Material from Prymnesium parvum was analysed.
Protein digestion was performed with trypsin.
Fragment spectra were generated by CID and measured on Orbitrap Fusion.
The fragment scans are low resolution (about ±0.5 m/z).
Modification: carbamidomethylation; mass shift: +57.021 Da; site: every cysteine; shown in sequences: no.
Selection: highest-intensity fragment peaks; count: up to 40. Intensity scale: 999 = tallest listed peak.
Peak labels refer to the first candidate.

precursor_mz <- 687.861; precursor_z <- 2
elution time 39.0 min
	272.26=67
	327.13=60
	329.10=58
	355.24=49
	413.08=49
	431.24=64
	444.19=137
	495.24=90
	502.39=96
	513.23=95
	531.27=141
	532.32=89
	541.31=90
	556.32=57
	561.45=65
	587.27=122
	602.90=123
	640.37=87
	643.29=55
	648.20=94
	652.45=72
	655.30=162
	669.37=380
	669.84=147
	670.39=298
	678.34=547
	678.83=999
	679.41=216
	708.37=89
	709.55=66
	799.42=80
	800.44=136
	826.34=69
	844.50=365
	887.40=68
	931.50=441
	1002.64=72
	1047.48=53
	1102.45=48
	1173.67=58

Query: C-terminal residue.
R = arginine.

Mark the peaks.
561.45 (y5), 648.20 (y6), 844.50 (y8), 931.50 (y9), 1002.64 (y10), 602.90 (y12^2), 272.26 (b3), 444.19 (b5), 531.27 (b6), 826.34 (y8-H2O), 355.24 (b4-H2O), 513.23 (b6-H2O), 678.83 (precursor-H2O^2)

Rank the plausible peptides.
VATTASPVSGTEVR, probability 0.99

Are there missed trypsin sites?
Zero.